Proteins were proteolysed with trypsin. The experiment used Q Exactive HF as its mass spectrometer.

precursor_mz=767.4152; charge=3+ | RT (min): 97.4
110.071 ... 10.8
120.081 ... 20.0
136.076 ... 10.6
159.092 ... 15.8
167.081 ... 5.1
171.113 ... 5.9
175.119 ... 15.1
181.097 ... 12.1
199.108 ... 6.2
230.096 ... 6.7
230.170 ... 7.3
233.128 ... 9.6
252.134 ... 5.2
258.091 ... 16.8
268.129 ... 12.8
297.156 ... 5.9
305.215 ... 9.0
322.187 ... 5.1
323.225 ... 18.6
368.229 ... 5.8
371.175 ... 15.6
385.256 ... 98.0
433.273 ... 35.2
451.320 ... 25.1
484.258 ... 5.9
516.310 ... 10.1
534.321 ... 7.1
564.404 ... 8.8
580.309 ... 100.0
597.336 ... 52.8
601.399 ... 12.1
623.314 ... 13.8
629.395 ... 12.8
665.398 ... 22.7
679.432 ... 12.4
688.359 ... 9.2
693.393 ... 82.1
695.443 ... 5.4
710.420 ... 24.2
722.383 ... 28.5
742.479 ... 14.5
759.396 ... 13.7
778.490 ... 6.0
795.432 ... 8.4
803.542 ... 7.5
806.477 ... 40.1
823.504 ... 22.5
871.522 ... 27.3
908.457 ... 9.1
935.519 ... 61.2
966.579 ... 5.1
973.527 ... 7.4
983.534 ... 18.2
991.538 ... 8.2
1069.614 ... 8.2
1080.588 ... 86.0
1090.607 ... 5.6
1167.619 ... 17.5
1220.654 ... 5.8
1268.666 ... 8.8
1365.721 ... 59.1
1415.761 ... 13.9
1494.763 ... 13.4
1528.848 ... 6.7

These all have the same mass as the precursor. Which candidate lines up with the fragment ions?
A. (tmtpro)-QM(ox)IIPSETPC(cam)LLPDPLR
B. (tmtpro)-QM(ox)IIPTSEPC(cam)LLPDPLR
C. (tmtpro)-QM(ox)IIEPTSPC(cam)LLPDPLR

C; (tmtpro)-QM(ox)IIEPTSPC(cam)LLPDPLR.

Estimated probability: 0.99
Interpreted peaks: 175.12 = y1; 385.26 = y3; 597.34 = y5; 710.42 = y6; 823.50 = y7; 983.53 = y8; 1080.59 = y9; 1167.62 = y10; 1268.67 = y11; 1365.72 = y12; 1494.76 = y13; 433.27 = b1; 580.31 = b2; 693.39 = b3; 806.48 = b4; 935.52 = b5; 1220.65 = b8; 368.23 = y3-17; 516.31 = b2-64; 629.40 = b3-64; 742.48 = b4-64; 871.52 = b5-64; 1069.61 = b7-64; 665.40 = a3; 171.11 = int. PT-28; 181.10 = int. PT-18; 199.11 = int. PT; 230.10 = int. PC(cam)-28; 258.09 = int. PC(cam); 371.18 = int. PC(cam)L; 484.26 = int. PC(cam)LL; 305.22 = whole tag